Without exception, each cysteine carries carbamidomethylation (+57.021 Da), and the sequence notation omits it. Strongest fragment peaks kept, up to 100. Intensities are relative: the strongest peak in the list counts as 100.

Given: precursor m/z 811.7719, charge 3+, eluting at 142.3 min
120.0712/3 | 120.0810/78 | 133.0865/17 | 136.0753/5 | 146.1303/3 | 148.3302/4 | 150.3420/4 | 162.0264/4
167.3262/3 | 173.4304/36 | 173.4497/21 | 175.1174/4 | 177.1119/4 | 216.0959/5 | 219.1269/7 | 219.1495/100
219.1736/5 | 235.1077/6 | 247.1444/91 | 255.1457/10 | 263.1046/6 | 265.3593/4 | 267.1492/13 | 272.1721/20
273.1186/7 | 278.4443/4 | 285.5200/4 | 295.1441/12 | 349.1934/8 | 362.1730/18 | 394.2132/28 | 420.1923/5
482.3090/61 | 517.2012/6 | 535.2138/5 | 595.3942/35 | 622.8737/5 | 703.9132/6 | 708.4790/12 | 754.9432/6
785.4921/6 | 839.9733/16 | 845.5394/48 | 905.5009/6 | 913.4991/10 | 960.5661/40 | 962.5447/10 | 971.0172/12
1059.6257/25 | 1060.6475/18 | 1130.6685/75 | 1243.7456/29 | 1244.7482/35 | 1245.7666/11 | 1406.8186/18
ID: VFFVDFGNTYIAVDHLLPIPR
Certainty: high
Error: +1.9 ppm
Intensity explained: 79%
Cleavages seen: 16 of 20
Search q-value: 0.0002
Taxon: Mus musculus
Precursor neutral mass: 2432.294 Da
Order taken from the database: V1-F2, G7-T9, P18-I19
Annotated peaks: 120.0810: immonium F | 136.0753: immonium Y | 175.1174: y1 | 219.1495: a2 | 235.1077: internal DF-CO | 247.1444: b2 | 255.1457: y2-NH3 | 263.1046: internal DF | 267.1492: internal FF-CO | 272.1721: y2 | 273.1186: internal GNT | 295.1441: internal FF | 362.1730: internal FVD | 394.2132: b3 | 482.3090: y4 | 595.3942: y5 | 703.9132: y12++ | 708.4790: y6 | 839.9733: y15++ | 845.5394: y7 | 913.4991: y16++ | 960.5661: y8 | 971.0172: y17++ | 1059.6257: y9 | 1130.6685: y10 | 1243.7456: y11 | 1244.7482: y11 isotope | 1406.8186: y12

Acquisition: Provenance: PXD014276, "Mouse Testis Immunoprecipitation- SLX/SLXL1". The specimen is from Mus musculus. Immunoprecipitation of SLX/SLXL1 from mouse testis lysate followed by mass spectrometry. Testes from wild type, Slx knockout, Slxl1 knockout and double knockout males were compared to identify interacting proteins. Experimental condition: material: testis lysate; treatment: SLX/SLXL1 antibody immunoprecipitation. Proteolytic enzyme: trypsin. Fragment ions were generated by HCD.